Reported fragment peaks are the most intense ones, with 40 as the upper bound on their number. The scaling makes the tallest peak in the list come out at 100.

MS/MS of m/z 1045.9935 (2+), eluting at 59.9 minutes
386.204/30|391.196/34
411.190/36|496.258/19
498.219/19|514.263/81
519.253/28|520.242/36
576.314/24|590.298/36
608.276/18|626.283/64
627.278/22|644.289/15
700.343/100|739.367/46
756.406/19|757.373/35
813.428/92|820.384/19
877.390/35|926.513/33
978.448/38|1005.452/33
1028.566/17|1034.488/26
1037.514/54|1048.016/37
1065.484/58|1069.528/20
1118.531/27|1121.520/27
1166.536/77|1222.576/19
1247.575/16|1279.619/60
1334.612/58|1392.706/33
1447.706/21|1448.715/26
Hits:
- (cam)-ELESQISELQEDLESER 70%
Marked peaks:
386.204/30 = unknown|391.196/34 = y3
411.190/36 = b3-H2O|496.258/19 = unknown
498.219/19 = b4-H2O|514.263/81 = unknown
519.253/28 = unknown|520.242/36 = y4
576.314/24 = unknown|590.298/36 = unknown
608.276/18 = unknown|626.283/64 = b5-H2O
627.278/22 = unknown|644.289/15 = b5
700.343/100 = unknown|739.367/46 = b6-H2O
756.406/19 = unknown|757.373/35 = b6
813.428/92 = unknown|820.384/19 = unknown
877.390/35 = y7|926.513/33 = unknown
978.448/38 = unknown|1005.452/33 = y8
1028.566/17 = unknown|1034.488/26 = unknown
1037.514/54 = unknown|1048.016/37 = unknown
1065.484/58 = unknown|1069.528/20 = unknown
1118.531/27 = y9|1121.520/27 = unknown
1166.536/77 = unknown|1222.576/19 = unknown
1247.575/16 = y10|1279.619/60 = unknown
1334.612/58 = y11|1392.706/33 = unknown
1447.706/21 = y12|1448.715/26 = y12 isotope

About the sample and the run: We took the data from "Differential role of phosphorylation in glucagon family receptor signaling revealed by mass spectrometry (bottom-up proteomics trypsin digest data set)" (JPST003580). Sample origin: Homo sapiens. Conditions of this sample: strain: FreeStyle 293-F; material: cells; treatment: vehicle (DMSO); time: 10 min. The enzyme used for digestion was trypsin.